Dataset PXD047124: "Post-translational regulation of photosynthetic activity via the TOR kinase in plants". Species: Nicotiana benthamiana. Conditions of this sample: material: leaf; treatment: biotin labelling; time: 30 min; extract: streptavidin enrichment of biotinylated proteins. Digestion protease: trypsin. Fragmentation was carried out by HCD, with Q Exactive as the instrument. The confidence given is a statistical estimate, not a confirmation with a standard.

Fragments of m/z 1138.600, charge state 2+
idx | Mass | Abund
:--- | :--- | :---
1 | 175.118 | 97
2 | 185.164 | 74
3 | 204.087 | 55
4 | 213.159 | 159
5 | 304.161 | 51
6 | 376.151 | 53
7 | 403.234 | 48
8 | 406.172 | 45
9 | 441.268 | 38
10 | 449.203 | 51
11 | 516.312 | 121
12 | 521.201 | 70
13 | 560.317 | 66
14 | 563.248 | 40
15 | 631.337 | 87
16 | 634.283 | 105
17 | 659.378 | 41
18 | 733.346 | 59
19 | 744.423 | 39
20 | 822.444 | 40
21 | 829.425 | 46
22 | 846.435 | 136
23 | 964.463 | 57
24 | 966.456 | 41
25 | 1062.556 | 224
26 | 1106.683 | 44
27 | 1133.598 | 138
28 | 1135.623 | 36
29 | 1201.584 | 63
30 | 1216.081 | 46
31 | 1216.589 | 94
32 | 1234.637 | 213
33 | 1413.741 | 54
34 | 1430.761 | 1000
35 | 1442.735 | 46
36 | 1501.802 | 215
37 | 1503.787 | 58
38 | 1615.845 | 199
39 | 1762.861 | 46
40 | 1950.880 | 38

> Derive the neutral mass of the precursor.
The value is 2275.185 Da, the product of (m/z − 1.00728) and 2.

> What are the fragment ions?
y1 +R at 175.118; y2 +E at 304.161; y3 +V at 403.234; y4 +L at 516.312; y5 +D at 631.337; y6 +I at 744.423; y9 +GNF at 1062.556; y10 +A at 1133.598; y11 +T at 1234.637; y13 +PV at 1430.761; y14 +A at 1501.802; y15 +N at 1615.845; b2 +IV at 213.159; b4 +LD at 441.268; b8 at 846.435; y13-NH3 at 1413.741; a2 at 185.164; int GYNA at 406.172; int LDGY at 449.203

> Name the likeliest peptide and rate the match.
IVLDGYNAPVTAGNFIDLVER
Probability correct: 99%
Other contenders: n/a

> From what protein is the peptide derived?
peptidylprolyl isomerase (LOC104237661, A0A1U7XKK2, Nicotiana sylvestris), residues 274 to 294 (not unique: other genes encoding it, 1).

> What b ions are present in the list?
b2, b4 and b8.